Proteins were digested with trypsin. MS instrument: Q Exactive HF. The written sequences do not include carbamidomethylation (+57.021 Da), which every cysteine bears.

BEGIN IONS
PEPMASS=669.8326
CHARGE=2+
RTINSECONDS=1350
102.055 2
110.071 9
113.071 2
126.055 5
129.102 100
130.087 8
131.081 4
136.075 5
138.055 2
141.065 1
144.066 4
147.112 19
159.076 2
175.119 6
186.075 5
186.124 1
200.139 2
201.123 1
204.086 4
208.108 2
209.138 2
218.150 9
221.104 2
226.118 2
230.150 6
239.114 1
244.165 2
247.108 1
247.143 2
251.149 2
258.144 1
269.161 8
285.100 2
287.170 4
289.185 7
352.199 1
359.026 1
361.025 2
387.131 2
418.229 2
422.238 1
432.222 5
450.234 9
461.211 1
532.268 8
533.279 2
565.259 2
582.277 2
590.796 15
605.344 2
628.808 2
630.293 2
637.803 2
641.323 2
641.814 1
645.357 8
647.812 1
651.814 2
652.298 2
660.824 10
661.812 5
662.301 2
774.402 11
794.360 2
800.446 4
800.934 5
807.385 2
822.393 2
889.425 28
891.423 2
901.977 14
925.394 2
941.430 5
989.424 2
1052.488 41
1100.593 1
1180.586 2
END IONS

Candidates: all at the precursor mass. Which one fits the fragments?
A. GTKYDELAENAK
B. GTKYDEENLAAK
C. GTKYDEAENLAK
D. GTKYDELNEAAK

D = GTKYDELNEAAK. Series b and y, matched ions: 15 for A, 14 for B, 13 for C and 18 for D.

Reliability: near certain
Peak annotations: imm. E at 102.06; y1-H2O at 129.10; y1-NH3 at 130.09; a2 at 131.08; imm. Y at 136.08; b2-H2O at 141.07; y1 at 147.11; b2 at 159.08; y2-H2O at 200.14; y2-NH3 at 201.12; y2 at 218.15; int. TK at 230.15; b3-H2O at 269.16; b3 at 287.17; y3 at 289.19; y4 at 418.23; a4 at 422.24; b4-H2O at 432.22; b4 at 450.23; b8^2+ at 461.21; y5 at 532.27; b5 at 565.26; y10-NH3^2+ at 582.28; y10^2+ at 590.80; y11^2+ at 641.32; y6 at 645.36; precursor-H2O^2+ at 660.82; y7 at 774.40; b7 at 807.39; y8 at 889.43; y9 at 1052.49; y10 at 1180.59